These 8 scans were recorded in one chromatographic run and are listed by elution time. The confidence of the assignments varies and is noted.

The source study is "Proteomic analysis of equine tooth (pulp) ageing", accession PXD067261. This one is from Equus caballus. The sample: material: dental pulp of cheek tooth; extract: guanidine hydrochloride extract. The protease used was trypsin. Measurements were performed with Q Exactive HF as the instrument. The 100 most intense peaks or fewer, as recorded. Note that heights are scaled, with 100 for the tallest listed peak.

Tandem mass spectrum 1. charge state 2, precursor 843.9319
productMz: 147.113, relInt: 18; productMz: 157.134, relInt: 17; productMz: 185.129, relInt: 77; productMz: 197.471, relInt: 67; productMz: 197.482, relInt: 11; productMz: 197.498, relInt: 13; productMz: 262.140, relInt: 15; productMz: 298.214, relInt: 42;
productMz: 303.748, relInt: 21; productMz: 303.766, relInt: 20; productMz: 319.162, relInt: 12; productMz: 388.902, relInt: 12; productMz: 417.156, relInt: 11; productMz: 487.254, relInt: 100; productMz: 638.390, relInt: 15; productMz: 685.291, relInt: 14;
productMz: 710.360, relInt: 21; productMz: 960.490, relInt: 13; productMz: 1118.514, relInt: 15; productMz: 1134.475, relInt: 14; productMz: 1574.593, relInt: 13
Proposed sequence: ALLVTASQC[Carbamidomethyl]QQPAGN[Deamidated]K
How sure: highly likely
Other possibilities: none found
Monoisotopic mass: 1685.8407 Da | Order not fixed by the main ion series: A1-L2, V4-Q11, P12-A13
Annotated peaks: 147.113 = y1, 262.140 = y2, 319.162 = y3, 487.254 = y5, 185.129 = b2, 298.214 = b3, 638.390 = b7-H2O, 157.134 = a2, 417.156 = QC[Carbamidomethyl]Q internal

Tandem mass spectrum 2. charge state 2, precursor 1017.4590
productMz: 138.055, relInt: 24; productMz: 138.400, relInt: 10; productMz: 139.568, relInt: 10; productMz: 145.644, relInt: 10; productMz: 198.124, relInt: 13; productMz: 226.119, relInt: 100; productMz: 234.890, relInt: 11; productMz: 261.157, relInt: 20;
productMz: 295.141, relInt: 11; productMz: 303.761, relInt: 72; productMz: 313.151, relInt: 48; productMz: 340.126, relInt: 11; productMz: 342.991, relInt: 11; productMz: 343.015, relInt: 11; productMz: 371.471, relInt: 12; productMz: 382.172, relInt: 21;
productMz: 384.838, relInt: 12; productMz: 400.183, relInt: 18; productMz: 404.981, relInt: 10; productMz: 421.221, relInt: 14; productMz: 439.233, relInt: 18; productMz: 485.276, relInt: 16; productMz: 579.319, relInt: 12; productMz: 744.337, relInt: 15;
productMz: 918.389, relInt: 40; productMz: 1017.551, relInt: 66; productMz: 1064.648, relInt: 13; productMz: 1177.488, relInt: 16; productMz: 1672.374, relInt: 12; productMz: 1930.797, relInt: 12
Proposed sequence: PQSSLC[Carbamidomethyl]ALC[Carbamidomethyl]VGNNENENK
How sure: highly likely
Other possibilities: none found
Monoisotopic mass: 2032.8942 Da | Peptide ends: one end was not made by the enzyme | Order not fixed by the main ion series: P1-Q2, L5-A7, C9-V10, G11-E16, N17-K18
Annotated peaks: 261.157 = y2, 918.389 = y8, 1177.488 = y10, 226.119 = b2, 313.151 = b3, 400.183 = b4, 744.337 = b7, 295.141 = b3-H2O, 382.172 = b4-H2O, 198.124 = a2

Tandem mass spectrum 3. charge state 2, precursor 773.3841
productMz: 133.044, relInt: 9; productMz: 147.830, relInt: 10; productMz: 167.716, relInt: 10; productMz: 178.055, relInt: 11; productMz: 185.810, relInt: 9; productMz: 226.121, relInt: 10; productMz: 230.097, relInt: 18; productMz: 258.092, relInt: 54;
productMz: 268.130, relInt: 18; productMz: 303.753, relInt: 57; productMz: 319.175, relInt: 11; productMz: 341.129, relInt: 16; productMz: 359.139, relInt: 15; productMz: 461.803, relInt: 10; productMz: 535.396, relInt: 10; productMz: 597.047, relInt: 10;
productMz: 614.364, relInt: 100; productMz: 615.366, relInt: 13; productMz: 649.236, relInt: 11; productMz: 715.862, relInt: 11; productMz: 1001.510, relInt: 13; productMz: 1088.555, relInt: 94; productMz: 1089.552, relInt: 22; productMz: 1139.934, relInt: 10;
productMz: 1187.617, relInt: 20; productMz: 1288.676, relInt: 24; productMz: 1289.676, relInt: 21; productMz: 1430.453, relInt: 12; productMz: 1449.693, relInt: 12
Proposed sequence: PC[Carbamidomethyl]TVSC[Carbamidomethyl]NIPVVSGR
How sure: highly likely
Other possibilities: none found
Monoisotopic mass: 1544.7439 Da | Peptide ends: one end was not made by the enzyme | Order not fixed by the main ion series: P1-C2, C6-I8, P9-V11, S12-R14
Annotated peaks: 319.175 = y3, 614.364 = y6, 1001.510 = y9, 1088.555 = y10, 1187.617 = y11, 1288.676 = y12, 258.092 = b2, 359.139 = b3, 341.129 = b3-H2O, 230.097 = a2, 133.044 = Imm-C(cam), 615.366 = y6 13C, 1089.552 = y10 13C, 1289.676 = y12 13C

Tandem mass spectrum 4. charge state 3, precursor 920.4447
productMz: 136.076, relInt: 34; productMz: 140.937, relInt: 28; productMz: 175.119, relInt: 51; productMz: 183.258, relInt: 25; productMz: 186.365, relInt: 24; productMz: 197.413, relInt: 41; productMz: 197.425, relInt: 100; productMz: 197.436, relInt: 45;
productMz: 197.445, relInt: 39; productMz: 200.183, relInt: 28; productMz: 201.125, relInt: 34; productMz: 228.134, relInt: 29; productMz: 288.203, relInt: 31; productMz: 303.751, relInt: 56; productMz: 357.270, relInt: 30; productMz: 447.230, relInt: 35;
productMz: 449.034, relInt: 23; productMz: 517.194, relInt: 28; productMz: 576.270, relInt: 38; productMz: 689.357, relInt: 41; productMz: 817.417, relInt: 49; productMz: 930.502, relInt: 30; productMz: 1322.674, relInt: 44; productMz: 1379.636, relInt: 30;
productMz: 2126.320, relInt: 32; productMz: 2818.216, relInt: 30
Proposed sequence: HPEYDQQTNLNDIM[Oxidation]LLQLENSAR selected as M+1
How sure: more likely than not
Other possibilities: HP[Oxidation]EYDQQTNLNDIMLLQLENSAR selected as M+1 (less likely)
These differ only in where the modification sits.
Annotated peaks (top candidate): 175.119 = y1, 447.230 = y4, 576.270 = y5, 689.357 = y6, 817.417 = y7, 930.502 = y8, 136.076 = Imm-Y

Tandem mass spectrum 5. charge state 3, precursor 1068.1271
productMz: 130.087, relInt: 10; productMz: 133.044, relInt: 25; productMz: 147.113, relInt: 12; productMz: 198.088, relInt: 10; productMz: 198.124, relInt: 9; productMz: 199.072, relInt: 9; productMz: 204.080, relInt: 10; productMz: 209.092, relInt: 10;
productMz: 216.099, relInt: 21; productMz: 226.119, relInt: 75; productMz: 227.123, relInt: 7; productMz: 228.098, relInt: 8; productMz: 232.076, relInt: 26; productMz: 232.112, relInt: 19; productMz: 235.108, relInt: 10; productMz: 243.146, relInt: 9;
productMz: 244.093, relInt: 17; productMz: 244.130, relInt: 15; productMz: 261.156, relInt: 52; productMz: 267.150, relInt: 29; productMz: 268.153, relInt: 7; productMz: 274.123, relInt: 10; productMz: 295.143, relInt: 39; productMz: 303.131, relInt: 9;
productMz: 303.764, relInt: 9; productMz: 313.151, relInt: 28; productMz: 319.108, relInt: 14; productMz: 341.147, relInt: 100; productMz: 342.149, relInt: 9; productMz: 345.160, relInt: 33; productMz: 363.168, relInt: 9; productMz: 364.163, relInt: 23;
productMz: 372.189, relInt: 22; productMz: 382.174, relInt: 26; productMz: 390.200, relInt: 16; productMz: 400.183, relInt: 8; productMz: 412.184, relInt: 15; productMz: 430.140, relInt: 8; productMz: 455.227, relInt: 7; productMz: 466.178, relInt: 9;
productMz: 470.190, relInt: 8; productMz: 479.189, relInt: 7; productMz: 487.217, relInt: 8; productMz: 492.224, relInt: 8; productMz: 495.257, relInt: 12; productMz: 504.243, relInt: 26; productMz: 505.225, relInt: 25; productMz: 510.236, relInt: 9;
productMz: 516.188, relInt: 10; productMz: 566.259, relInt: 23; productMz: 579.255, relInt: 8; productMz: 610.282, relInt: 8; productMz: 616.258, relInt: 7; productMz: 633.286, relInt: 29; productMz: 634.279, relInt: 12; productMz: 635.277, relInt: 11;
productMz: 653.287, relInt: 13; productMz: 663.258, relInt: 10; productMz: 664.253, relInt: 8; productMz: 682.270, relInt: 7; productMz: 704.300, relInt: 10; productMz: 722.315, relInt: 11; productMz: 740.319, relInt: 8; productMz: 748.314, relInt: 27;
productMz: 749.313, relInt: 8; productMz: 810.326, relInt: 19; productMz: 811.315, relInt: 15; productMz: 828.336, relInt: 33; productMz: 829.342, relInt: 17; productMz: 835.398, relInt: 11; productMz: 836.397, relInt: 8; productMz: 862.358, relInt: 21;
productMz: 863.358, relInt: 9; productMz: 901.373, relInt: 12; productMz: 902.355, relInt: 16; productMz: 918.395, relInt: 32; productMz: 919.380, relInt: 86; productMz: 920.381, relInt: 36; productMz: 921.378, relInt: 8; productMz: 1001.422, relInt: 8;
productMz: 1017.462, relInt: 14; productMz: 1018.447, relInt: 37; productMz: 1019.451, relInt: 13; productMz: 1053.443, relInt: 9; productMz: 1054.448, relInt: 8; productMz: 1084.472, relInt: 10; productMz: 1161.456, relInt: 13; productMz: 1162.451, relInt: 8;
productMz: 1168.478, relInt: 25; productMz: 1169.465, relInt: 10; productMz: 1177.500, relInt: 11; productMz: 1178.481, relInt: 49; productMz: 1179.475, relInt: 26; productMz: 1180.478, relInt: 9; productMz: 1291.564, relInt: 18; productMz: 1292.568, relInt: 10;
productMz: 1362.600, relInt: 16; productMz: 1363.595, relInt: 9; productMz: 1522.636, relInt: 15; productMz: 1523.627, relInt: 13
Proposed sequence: FFSQSC[Carbamidomethyl]APGADPQSSLC[Carbamidomethyl]ALC[Carbamidomethyl]VGNN[Deamidated]ENENK
How sure: more likely than not
Other possibilities: FFSQSC[Carbamidomethyl]APGADPQSSLC[Carbamidomethyl]ALC[Carbamidomethyl]VGNNEN[Deamidated]ENK (less likely)
These differ only in where the modification sits.
Annotated peaks (top candidate): 147.113 = y1, 261.156 = y2, 390.200 = y3, 504.243 = y4, 633.286 = y5, 748.314 = y6, 862.358 = y7, 919.380 = y8, 1018.447 = y9, 1178.481 = y10, 1291.564 = y11, 1362.600 = y12, 1522.636 = y13, 295.143 = b2, 382.174 = b3, 510.236 = b4, 828.336 = b7, 1053.443 = b10, 1168.478 = b11, 130.087 = y1-NH3, 243.146 = y2-H2O, 244.130 = y2-NH3, 372.189 = y3-H2O, 487.217 = y4-NH3, 616.258 = y5-NH3, 901.373 = y8-H2O, 902.355 = y8-NH3, 1001.422 = y9-NH3, 1161.456 = y10-NH3, 364.163 = b3-H2O, 492.224 = b4-H2O, 579.255 = b5-H2O, 810.326 = b7-H2O, 811.315 = b7-NH3, 267.150 = a2, 198.088 = SQ-H2O internal, 198.124 = PQ-CO internal, 204.080 = C[Carbamidomethyl]A-CO internal, 216.099 = SQ internal, 226.119 = PQ internal, 232.076 = C[Carbamidomethyl]A internal, 235.108 = FS internal, 244.093 = EN internal, 274.123 = LC[Carbamidomethyl] internal, 303.131 = SQS internal, 313.151 = PQS internal, 319.108 = SC[Carbamidomethyl]A internal, 341.147 = DPQ internal, 345.160 = LC[Carbamidomethyl]A internal, 363.168 = FSQ internal, 400.183 = PQSS internal, 412.184 = ADPQ internal, 566.259 = PGADPQ internal, 133.044 = Imm-C(cam), 227.123 = PQ internal 13C, 268.153 = a2 13C, 342.149 = DPQ internal 13C, 749.313 = y6 13C, 829.342 = b7 13C, 863.358 = y7 13C, 920.381 = y8 13C, 921.378 = y8 13C2, 1019.451 = y9 13C, 1054.448 = b10 13C, 1162.451 = y10-NH3 13C, 1179.475 = y10 13C, 1180.478 = y10 13C2, 1292.568 = y11 13C, 1363.595 = y12 13C, 1523.627 = y13 13C

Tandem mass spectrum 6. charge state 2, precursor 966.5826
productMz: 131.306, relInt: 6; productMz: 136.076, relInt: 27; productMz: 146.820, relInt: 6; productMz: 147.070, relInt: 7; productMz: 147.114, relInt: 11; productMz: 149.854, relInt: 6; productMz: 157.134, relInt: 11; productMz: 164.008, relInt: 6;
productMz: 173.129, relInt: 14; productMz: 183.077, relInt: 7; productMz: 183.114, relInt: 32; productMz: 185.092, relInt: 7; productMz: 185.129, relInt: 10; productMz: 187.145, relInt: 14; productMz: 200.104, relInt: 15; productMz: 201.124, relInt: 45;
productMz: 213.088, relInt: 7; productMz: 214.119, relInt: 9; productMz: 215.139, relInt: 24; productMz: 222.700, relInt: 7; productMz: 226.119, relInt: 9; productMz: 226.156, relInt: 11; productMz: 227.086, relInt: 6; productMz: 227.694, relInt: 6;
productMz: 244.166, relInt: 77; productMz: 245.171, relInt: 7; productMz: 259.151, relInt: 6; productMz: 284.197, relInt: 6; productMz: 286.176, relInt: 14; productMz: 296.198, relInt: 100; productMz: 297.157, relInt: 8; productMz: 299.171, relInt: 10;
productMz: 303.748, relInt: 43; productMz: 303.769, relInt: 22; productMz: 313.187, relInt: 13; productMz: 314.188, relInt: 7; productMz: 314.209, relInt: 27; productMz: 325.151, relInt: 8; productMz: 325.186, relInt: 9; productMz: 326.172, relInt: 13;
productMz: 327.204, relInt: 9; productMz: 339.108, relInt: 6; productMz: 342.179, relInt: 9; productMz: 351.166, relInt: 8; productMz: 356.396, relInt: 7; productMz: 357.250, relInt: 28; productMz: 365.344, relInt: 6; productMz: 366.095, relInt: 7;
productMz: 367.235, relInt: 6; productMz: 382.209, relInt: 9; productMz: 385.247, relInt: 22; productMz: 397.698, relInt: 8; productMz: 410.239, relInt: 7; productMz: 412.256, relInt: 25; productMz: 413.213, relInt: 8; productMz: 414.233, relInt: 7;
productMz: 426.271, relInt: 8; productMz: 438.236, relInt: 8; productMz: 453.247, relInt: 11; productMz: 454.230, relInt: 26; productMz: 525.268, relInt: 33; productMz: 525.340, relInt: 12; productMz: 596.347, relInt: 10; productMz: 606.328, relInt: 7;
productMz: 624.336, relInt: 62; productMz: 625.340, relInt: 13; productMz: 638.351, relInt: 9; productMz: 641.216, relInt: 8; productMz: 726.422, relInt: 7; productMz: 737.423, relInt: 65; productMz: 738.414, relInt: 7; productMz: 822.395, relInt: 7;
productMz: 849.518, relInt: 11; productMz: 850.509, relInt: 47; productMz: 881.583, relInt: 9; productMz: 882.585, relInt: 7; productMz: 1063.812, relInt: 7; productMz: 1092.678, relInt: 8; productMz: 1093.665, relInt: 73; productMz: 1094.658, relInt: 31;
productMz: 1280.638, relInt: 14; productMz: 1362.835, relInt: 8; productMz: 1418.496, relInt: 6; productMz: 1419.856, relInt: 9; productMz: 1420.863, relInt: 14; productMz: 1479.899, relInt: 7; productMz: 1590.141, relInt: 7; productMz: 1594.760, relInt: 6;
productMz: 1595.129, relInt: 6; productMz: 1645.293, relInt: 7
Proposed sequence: VTIAQGGVLPN[Deamidated]IQAVLLPK
How sure: highly likely
Other possibilities: none found
Monoisotopic mass: 1931.1455 Da | Order not fixed by the main ion series: V1-T2, G7-V8, P10-N11, I12-L16
Annotated peaks: 147.114 = y1, 244.166 = y2, 357.250 = y3, 881.583 = y8, 1093.665 = y10, 1362.835 = y13, 1419.856 = y14, 201.124 = b2, 314.209 = b3, 385.247 = b4, 726.422 = b8, 226.156 = y2-H2O, 183.114 = b2-H2O, 296.198 = b3-H2O, 367.235 = b4-H2O, 173.129 = a2, 214.119 = GGV internal, 284.197 = AVL internal, 286.176 = TIA internal, 299.171 = QAV internal, 313.187 = IAQ internal, 326.172 = LPN[Deamidated] internal, 327.204 = GGVL internal, 342.179 = QGGV internal, 412.256 = IQAV internal, 414.233 = TIAQ internal, 454.230 = PN[Deamidated]IQ internal, 525.268 = PN[Deamidated]IQA internal, 624.336 = PN[Deamidated]IQAV internal, 245.171 = y2 13C, 314.188 = IAQ internal 13C, 625.340 = PN[Deamidated]IQAV internal 13C, 882.585 = y8 13C, 1420.863 = y14 13C

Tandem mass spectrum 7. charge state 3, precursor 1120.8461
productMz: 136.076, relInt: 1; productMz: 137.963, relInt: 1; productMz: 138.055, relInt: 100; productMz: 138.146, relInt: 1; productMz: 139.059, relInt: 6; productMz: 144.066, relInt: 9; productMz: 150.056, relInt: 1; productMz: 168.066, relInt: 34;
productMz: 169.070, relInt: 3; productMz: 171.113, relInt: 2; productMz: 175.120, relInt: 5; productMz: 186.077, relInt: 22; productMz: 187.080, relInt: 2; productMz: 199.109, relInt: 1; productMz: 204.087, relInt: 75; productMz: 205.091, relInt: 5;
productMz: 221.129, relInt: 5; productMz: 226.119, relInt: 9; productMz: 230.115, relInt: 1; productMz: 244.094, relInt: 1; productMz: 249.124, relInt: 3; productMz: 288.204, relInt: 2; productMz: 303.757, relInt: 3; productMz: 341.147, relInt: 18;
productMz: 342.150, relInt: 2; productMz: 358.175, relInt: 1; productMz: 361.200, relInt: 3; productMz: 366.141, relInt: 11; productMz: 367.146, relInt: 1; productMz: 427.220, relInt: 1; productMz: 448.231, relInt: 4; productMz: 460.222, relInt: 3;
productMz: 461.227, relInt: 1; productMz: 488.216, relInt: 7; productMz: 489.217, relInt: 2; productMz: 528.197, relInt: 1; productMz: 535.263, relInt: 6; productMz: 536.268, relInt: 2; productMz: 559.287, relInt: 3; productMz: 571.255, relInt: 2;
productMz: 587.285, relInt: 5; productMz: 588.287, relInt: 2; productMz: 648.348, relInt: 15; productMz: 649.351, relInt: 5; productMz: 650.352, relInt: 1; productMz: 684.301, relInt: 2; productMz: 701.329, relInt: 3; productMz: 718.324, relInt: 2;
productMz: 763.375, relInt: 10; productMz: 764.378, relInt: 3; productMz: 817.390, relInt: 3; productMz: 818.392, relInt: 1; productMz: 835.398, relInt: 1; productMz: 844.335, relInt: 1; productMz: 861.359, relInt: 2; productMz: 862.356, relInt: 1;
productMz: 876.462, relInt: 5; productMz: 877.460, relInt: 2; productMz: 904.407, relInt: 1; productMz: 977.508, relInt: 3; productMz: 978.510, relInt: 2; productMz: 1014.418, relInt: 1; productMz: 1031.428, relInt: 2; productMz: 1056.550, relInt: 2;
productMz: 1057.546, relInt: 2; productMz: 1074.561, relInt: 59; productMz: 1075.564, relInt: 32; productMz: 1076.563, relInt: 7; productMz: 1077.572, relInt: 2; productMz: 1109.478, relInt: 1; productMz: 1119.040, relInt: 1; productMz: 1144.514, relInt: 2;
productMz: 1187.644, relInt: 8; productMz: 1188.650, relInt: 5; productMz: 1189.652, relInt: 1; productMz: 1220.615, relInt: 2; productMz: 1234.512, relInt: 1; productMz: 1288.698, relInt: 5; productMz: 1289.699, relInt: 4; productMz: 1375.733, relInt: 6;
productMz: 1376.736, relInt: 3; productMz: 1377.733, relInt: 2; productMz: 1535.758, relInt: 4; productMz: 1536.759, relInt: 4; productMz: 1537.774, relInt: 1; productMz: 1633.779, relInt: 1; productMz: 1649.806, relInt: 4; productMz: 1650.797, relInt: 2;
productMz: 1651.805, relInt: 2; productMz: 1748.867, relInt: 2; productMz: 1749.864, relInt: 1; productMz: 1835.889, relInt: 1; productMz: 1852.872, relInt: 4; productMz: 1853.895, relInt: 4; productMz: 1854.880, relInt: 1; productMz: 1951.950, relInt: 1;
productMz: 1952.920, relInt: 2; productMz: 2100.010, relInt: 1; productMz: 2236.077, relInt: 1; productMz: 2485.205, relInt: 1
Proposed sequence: YFAYDC[Carbamidomethyl]ESSFPGISTGPMKKVDDIIC[Carbamidomethyl]DSR selected as M+2
How sure: less likely
Other possibilities: TRGYDRDIAFIMDDFQHAMSDSEAYHLR (less likely)
More than one peptide fits the precursor and some of the fragments.
Annotated peaks (top candidate): 175.120 = y1, 763.375 = y6, 1220.615 = y10, 1633.779 = y14, 817.390 = y14++, 2236.077 = y20, 488.216 = y8-H2O++, 136.076 = Imm-Y, 764.378 = y6 13C

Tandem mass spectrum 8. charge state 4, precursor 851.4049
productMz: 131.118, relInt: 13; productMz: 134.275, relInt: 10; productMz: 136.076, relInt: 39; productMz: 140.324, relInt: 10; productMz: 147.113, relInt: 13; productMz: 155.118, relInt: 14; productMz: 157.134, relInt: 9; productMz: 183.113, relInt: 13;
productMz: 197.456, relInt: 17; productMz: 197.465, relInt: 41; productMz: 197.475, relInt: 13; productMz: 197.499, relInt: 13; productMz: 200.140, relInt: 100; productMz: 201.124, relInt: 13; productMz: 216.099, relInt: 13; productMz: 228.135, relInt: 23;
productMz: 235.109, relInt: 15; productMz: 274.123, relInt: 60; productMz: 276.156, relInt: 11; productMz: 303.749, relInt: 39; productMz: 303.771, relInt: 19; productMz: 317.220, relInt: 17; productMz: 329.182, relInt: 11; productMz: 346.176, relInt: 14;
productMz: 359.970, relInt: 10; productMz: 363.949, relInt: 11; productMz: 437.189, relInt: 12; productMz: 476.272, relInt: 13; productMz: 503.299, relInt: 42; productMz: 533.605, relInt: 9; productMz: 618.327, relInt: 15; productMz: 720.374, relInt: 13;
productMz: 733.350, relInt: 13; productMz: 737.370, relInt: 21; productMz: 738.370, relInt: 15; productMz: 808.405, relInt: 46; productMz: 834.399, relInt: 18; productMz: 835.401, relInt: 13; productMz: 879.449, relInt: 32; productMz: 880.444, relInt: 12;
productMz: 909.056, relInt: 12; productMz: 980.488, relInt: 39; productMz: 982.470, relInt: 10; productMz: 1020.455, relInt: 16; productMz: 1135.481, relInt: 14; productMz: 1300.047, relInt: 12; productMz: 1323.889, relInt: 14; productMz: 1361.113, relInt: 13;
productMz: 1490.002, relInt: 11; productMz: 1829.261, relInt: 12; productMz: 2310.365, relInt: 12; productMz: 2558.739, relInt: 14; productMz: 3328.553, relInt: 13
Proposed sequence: NLSQILSDREEIAHN[Deamidated]MQATLDDATDDWGIK selected as M+2
How sure: about even
Other possibilities: NLSQILSDREEIAHNMQ[Deamidated]ATLDDATDDWGIK selected as M+2 (less likely); NLSQ[Deamidated]ILSDREEIAHNMQATLDDATDDWGIK selected as M+2 (less likely); NLSQILSDREEIAHNMQATLDDATDDWGIK selected as M+3 (less likely)
Either deamidation, or the instrument picked a heavier isotope.
Annotated peaks (top candidate): 147.113 = y1, 317.220 = y3, 503.299 = y4, 618.327 = y5, 733.350 = y6, 834.399 = y7, 1020.455 = y9, 1135.481 = y10, 228.135 = b2, 982.470 = b17-NH3++, 200.140 = a2, 329.182 = LSQ internal, 835.401 = y7 13C